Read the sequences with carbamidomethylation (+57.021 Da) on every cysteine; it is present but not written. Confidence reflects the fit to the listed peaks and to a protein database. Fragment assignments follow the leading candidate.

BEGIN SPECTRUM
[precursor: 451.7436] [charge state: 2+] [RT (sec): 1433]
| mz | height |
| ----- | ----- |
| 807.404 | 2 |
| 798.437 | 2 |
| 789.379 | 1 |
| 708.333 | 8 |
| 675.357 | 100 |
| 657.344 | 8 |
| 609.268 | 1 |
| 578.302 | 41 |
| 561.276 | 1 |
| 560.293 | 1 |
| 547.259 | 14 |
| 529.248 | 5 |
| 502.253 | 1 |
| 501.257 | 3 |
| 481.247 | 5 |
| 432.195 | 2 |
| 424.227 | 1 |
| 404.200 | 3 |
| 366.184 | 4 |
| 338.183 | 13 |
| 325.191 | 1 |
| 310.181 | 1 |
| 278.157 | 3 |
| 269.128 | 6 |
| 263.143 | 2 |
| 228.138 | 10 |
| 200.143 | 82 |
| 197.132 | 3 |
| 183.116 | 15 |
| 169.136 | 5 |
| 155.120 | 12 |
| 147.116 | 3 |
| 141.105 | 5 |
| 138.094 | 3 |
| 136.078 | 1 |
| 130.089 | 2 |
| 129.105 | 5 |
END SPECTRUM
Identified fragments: y1-H2O = 129.105; y1-NH3 = 130.089; imm. Y = 136.078; y1 = 147.116; a2 = 200.143; b2 = 228.138; int PGN = 269.128; y2 = 310.181; b3 = 325.191; y6 2+ = 338.183; int PPGN = 366.184; y3 = 424.227; int PGNY = 432.195; y4 = 481.247; int PPGNY = 529.248; y5-NH3 = 561.276; y5 = 578.302; y6 = 675.357
Best hit: NLPPGNYK
Chance of being right: 99%
PTMs: none
Chemical formula: C41H63N11O12
Theoretical neutral mass: 901.4658 Da
Matched intensity: 75%
Cleavages seen: 6 of 7
Precursor neutral mass: 901.473 Da

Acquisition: The sample derives from Homo sapiens. Ion dissociation was performed by HCD.